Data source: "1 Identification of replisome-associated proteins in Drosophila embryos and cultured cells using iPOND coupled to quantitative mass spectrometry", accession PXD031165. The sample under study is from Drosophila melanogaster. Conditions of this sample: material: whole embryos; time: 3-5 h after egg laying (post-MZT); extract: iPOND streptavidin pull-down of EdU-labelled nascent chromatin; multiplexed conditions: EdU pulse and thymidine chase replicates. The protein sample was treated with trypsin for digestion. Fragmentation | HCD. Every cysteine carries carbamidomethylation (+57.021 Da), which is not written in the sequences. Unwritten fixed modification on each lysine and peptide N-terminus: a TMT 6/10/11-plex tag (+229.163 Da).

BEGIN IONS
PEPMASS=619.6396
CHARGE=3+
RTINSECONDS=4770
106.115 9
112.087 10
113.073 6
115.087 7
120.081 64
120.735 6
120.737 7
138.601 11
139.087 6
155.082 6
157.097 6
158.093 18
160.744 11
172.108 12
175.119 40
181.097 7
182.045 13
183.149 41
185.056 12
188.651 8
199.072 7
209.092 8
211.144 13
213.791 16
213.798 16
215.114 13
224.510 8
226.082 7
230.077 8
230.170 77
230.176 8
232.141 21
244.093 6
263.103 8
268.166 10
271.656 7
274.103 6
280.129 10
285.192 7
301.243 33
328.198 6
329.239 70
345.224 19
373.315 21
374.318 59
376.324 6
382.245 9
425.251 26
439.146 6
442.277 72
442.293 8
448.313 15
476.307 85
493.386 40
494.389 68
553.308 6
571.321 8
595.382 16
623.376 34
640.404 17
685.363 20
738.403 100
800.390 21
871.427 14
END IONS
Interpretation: VFFDM[Oxidation]TADNEPLGR (confidence 99%)
Elemental formula: C79[13C]4H126N19[15N]O26S | Precursor mass error: -0.4 ppm | Share of listed intensity explained: 66% | From protein: Peptidyl-prolyl cis-trans isomerase (Cyp1, P25007) | Position in protein: 69-82 | Residues whose order the peaks leave open: M5-T6
Marked peaks: 112.087 = imm. R-NH3 | 120.081 = imm. F | 158.093 = y1-NH3 | 175.119 = y1 | 183.149 = internal PL-CO | 211.144 = internal PL | 215.114 = y2-NH3 | 226.082 = internal NE-H2O | 230.077 = internal DN | 230.170 = whole tag | 232.141 = y2 | 244.093 = internal NE | 263.103 = internal FD | 268.166 = internal PLG | 301.243 = a1 | 328.198 = y3-NH3 | 329.239 = b1 | 345.224 = y3 | 425.251 = y4-NH3 | 442.277 = y4 | 448.313 = a2 | 476.307 = b2 | 553.308 = y5-H2O | 571.321 = y5 | 595.382 = a3 | 623.376 = b3 | 685.363 = y6 | 738.403 = b4 | 800.390 = y7 | 871.427 = y8